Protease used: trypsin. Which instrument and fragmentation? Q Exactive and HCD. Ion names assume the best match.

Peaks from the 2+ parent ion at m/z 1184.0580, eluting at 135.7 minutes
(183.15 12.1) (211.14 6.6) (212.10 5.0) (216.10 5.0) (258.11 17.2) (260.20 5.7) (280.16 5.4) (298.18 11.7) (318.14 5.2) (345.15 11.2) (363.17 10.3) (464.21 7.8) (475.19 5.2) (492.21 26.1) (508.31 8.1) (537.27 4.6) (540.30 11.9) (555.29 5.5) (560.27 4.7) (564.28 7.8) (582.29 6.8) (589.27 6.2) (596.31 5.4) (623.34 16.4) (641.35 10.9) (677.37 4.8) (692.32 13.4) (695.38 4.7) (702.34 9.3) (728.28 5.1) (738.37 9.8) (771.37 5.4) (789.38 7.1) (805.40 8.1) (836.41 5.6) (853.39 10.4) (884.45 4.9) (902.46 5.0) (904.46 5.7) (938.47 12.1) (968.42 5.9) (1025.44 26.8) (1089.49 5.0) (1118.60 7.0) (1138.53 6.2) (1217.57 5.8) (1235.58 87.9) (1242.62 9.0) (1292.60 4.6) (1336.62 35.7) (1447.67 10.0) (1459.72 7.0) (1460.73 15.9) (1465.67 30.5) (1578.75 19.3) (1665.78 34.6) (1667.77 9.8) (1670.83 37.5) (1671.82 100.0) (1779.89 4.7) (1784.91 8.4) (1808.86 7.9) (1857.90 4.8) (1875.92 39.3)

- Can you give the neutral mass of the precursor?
  In daltons, 2366.101, from (m/z − 1.00728) × 2.

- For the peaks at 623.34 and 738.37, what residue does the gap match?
  It works out to 115.03, which fits aspartate (D) (residue mass 115.03).

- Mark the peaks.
  260.20,y2
508.31,y4
623.34,y5
738.37,y6
853.39,y7
968.42,y8
1025.44,y9
1138.53,y10
1235.58,y11
1336.62,y12
1465.67,y13
1578.75,y14
1665.78,y15
1875.92,y17
938.47,y17²⁺
363.17,b3
492.21,b4
589.27,b5
702.34,b6
789.38,b7
902.46,b8
1217.57,y11-H2O
1447.67,y13-H2O
1857.90,y17-H2O
771.37,b7-H2O
884.45,b8-H2O
464.21,a4
183.15,int PI-CO
211.14,int PI
216.10,int SQ
258.11,int QE
280.16,int PIS-H2O
298.18,int PIS
540.30,int PISLE
641.35,int PISLET

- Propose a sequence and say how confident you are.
  * FSQEPISLETPIGDDDDTFLK	0.90

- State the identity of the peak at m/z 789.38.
  At m/z 789.38: b7, corresponding to the first 7 residues (FSQEPIS), charge 1+.

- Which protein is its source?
  RNA polymerase sigma factor SigA (rpoD, O67464), residues 463 to 483.